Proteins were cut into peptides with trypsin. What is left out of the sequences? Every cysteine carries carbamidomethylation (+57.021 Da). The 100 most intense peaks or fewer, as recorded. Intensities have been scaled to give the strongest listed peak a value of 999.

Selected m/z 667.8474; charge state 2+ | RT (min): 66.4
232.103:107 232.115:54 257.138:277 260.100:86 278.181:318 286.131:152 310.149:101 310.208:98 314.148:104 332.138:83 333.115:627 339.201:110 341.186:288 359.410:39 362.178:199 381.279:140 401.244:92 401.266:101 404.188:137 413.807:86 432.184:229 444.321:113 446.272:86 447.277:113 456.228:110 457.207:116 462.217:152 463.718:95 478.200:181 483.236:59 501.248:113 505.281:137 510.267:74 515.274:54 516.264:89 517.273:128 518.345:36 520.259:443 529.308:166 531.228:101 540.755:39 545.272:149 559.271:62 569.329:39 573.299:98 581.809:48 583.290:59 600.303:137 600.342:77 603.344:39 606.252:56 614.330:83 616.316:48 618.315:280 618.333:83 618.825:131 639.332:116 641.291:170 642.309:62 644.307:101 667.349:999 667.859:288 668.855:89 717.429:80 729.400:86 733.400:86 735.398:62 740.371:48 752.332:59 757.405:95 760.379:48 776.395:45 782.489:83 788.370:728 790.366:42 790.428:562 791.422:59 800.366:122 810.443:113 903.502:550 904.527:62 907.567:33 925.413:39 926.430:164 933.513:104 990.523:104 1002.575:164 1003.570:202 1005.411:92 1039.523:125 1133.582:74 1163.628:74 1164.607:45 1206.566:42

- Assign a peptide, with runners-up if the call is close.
  TACVLGGMVWLK
Reliability: very high
Runners-up: none in contention

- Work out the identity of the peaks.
  333.115 b3+; 432.184 b4+; 446.272 y3+; 545.272 b5+; 573.299 y10-NH3++; 581.809 y10++; 733.400 y6+; 790.366 b8+; 790.428 y7+; 903.502 y8+; 1002.575 y9+; 1003.570 y9+ M+1

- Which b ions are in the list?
  b3, b4, b5 and b8.

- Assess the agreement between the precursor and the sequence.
  Calculated m/z 667.8516 implies an error of -6.3 ppm.

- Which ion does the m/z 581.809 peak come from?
  At m/z 581.809 the ion is y10++, which denotes the last 10 residues (CVLGGMVWLK), charge 2+.